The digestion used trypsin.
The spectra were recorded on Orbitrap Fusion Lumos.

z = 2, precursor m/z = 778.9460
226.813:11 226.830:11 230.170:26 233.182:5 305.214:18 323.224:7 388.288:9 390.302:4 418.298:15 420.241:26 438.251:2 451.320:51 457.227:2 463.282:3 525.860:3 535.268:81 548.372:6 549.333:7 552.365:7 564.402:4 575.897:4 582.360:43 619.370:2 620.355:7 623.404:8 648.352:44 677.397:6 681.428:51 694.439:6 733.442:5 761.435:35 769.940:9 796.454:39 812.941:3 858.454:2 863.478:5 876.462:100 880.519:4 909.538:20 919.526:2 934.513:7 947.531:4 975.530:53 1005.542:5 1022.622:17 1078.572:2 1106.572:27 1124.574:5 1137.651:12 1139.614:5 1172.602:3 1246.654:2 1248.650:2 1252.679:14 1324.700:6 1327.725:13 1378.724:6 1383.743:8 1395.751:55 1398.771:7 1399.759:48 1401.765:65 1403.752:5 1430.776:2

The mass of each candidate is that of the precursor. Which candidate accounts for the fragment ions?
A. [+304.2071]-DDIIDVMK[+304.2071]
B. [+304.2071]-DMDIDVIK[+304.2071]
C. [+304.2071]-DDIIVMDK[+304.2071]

Option: A; peptide: [+304.2071]-DDIIDVMK[+304.2071]. The counts of b and y ions that match are 14 for A, 5 for B and 10 for C.

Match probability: 0.99
Explained peaks: tag ion = 305.214, b1 = 420.241, y1 = 451.320, int DIID = 457.227, b2 = 535.268, y2 = 582.360, a3 = 620.355, b3 = 648.352, y3 = 681.428, a4 = 733.442, b4 = 761.435, precursor-H2O^2+ = 769.940, y4 = 796.454, b5-H2O = 858.454, b5 = 876.462, y5 = 909.538, a6 = 947.531, b6 = 975.530, y6 = 1022.622, a7 = 1078.572, b7 = 1106.572, y7 = 1137.651